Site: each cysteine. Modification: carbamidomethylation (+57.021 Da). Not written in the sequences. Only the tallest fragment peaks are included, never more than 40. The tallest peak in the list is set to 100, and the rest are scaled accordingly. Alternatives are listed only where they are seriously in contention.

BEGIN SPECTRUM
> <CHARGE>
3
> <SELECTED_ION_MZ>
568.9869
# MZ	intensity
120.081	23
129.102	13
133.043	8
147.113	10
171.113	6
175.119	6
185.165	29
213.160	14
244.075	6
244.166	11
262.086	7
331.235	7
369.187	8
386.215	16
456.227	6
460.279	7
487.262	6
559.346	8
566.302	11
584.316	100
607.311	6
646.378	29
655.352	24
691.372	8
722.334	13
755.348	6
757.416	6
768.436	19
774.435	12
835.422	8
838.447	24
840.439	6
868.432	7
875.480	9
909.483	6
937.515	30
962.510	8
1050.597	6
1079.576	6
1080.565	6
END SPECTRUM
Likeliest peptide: KVFTQSFVLAPTPNR (0.99)
Mods: none
Elemental formula: C79H125N21O21
Monoisotopic mass: 1703.9359 Da
Mass error: +1.7 ppm
Matched intensity: 60%
Cleavages seen: 8 of 14
Taxon: Trypanosoma brucei
Neutral mass: 1703.939 Da
Residues the ladder does not order: K1-S6, P13-N14
Assignments:
immonium F 120.081
y1 175.119
internal-VL-CO 185.165
internal-VL 213.160
y3-NH3 369.187
y3 386.215
y4 487.262
y5-H2O 566.302
y5 584.316
y6 655.352
b6 691.372
y7 768.436
b7 838.447
b8 937.515
b9 1050.597

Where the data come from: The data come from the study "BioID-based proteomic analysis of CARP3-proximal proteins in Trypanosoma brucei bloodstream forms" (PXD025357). Sample origin: Trypanosoma brucei. Sample details: material: cells; time: bloodstream form. The protein sample was treated with trypsin for digestion. Analysis was carried out on Q Exactive. Fragments with a clear isotope pattern were recalculated as singly charged ions.